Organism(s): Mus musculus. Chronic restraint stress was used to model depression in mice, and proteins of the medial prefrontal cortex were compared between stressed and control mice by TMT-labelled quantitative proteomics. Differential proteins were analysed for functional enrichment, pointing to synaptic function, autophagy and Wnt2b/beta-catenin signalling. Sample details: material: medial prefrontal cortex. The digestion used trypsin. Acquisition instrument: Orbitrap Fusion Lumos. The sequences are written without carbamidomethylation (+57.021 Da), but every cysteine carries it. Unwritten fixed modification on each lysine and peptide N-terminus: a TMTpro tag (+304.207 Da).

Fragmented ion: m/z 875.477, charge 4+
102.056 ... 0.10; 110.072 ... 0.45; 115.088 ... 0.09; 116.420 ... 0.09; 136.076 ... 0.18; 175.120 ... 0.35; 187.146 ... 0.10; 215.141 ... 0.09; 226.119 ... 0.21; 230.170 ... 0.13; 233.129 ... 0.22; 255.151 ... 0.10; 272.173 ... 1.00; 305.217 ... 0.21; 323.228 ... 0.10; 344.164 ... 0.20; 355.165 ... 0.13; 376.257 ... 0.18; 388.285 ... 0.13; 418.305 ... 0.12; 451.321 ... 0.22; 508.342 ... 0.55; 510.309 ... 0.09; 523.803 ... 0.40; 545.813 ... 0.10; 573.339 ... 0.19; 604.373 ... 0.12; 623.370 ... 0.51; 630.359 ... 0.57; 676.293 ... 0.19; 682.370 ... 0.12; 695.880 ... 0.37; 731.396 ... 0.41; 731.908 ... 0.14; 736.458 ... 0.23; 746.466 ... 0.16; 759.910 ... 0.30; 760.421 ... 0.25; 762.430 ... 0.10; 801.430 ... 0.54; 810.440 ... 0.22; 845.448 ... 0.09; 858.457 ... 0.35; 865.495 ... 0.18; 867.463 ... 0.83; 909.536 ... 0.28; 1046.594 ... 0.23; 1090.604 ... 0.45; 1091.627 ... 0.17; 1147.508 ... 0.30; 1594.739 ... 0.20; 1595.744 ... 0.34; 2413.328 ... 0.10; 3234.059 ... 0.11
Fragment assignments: 451.321 y1, 508.342 y2, 418.305 b1, 746.466 b4, 909.536 b5, 1046.594 b6, 523.803 b6(2+), 573.339 b7(2+), 630.359 b8(2+), 695.880 b9(2+), 731.396 b10(2+), 759.910 b11(2+), 810.440 b12(2+), 867.463 b13(2+), 604.373 y3-H2O, 801.430 b12-H2O(2+), 858.457 b13-H2O(2+), 187.146 int. TI-CO, 215.141 int. TI, 226.119 int. PQ, 355.165 int. PQE, 102.056 immonium E, 110.072 immonium H, 136.076 immonium Y, 305.217 intact tag
Proposed peptides:
  IVQTYHVNMAGTNPYTTITPQEINGK (firm)
PTMs: only the fixed ones | Molecular formula: C143[13C]14H250N36[15N]4O47S | Calculated mass: 3497.8474 Da | Bond coverage: 13 of 25 | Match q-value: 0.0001 | Protein match: Alpha-actinin-1 (Actn1, Q7TPR4) | Residues: 578-603 | Species: Mus musculus | Order not shown by the fragments: V2-T4, P14-N24